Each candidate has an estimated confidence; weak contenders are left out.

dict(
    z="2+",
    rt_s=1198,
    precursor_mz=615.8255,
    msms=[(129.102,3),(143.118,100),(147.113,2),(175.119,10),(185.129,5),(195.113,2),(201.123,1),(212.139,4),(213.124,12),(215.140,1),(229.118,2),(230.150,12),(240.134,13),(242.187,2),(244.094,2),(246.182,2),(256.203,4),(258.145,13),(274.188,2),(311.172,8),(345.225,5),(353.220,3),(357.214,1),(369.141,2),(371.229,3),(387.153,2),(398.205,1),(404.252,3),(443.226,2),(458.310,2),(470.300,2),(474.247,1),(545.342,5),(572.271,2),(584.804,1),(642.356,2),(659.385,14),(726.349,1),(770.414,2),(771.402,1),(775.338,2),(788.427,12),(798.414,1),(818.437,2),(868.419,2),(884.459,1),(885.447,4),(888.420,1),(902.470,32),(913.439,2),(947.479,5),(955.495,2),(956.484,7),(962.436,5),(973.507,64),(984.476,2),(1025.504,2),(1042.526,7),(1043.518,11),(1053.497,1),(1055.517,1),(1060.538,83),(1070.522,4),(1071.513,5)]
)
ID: [+57.0215]-ISANENSLAVR
Assignment confidence: moderate
Observed mass: 1229.636 Da
Interpreted peaks: a1 at 143.118, y1 at 175.119, int LA at 185.129, int SL at 201.123, a2 at 230.150, b2-H2O at 240.134, int NE at 244.094, b2 at 258.145, y2 at 274.188, b3-H2O at 311.172, y3 at 345.225, int SLAV at 371.229, b4 at 443.226, y4 at 458.310, y5 at 545.342, b5 at 572.271, y6-NH3 at 642.356, y6 at 659.385, y7-H2O at 770.414, y7-NH3 at 771.402, y7 at 788.427, b8-H2O at 868.419, y8-H2O at 884.459, y8-NH3 at 885.447, y8 at 902.470, y9-H2O at 955.495, y9-NH3 at 956.484, y9 at 973.507, y10-H2O at 1042.526, y10-NH3 at 1043.518, y10 at 1060.538

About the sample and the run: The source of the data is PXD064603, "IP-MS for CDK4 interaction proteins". The origin of the sample is Homo sapiens. The sample was digested using trypsin. Note that the data were acquired on Orbitrap Fusion Lumos with HCD fragmentation.